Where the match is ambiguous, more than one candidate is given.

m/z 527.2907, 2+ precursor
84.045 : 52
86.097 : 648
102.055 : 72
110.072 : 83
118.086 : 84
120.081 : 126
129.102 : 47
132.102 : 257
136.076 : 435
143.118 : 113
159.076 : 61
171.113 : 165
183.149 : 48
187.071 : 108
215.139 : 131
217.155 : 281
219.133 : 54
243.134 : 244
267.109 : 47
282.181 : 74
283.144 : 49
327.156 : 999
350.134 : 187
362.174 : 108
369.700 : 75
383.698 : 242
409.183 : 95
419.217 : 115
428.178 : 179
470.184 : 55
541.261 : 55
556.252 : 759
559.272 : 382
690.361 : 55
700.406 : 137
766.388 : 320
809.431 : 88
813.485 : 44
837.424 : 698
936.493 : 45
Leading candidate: HEAAFPIAVV [very high, 99%]
Modifications: none; Theoretical neutral mass: 1052.5655 Da; Precursor mass error: +1.3 ppm; Share of listed intensity explained: 65%; Backbone bonds with an ion: 7 of 9; Protein's organism: Homo sapiens; Observed mass: 1052.567 Da; Residues whose order the peaks leave open: H1-E2
Peak annotations:
| m/z | ion |
|---|---|
| 84.045 | immonium E-H2O |
| 86.097 | immonium L/I |
| 102.055 | immonium E |
| 110.072 | immonium H |
| 118.086 | y1 |
| 120.081 | immonium F |
| 143.118 | int AV-CO |
| 171.113 | int AV |
| 217.155 | y2 |
| 267.109 | b2 |
| 282.181 | int PIA |
| 327.156 | b6^2 |
| 383.698 | b7^2 |
| 409.183 | b4 |
| 419.217 | b8^2 |
| 556.252 | b5 |
| 766.388 | b7 |
| 809.431 | a8 |
| 837.424 | b8 |
| 936.493 | b9 |

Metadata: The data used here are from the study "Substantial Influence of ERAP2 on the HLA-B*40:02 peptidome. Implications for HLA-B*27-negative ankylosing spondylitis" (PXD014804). The biological material was derived from Homo sapiens. The sample: strain: HMy2.C1R transfected with HLA-B*40:02; material: B lymphoblastoid cells; extract: HLA class I-bound peptides (W6/32 immunoaffinity, acid elution). Digestion protocol: none (no protease). The instrument in this experiment was Q Exactive; ions were fragmented by HCD.